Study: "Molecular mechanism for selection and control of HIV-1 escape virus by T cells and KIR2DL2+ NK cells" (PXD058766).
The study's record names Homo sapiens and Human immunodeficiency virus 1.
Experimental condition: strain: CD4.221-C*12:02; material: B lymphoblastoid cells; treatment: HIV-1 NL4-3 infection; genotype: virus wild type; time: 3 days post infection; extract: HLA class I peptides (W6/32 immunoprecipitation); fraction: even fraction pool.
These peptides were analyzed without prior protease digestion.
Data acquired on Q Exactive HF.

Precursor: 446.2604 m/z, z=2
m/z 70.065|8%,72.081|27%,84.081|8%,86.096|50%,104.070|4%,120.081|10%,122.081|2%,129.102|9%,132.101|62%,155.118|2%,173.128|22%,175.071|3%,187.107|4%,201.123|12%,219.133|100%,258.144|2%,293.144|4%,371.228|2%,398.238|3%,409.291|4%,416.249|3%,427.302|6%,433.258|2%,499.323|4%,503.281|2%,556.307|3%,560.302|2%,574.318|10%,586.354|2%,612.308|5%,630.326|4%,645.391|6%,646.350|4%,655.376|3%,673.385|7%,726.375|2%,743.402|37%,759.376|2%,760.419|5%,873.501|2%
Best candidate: SSKLSAVSL
Conf.: secure, 99%
Theoretical neutral mass: 890.5073 Da
Precursor mass error: -1.2 ppm
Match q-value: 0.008
Source protein: Sorting nexin-17 (SNX17, Q15036)
Taxon: Homo sapiens
Neutral mass: 890.506 Da
Order not shown by the fragments: K3-L4
Peak labels: 219.13 (y2), 132.10 (y1), 86.10 (Imm-L/I), 72.08 (Imm-V), 201.12 (y2-H2O), 574.32 (b6), 84.08 (Imm-K-NH3), 673.39 (b7), 645.39 (a7), 760.42 (b8), 187.11 (internal VS), 655.38 (b7-H2O), 175.07 (b2), 556.31 (b6-H2O), 398.24 (b4-H2O), 416.25 (b4), 371.23 (y4-H2O), 503.28 (b5), 258.14 (internal SAV)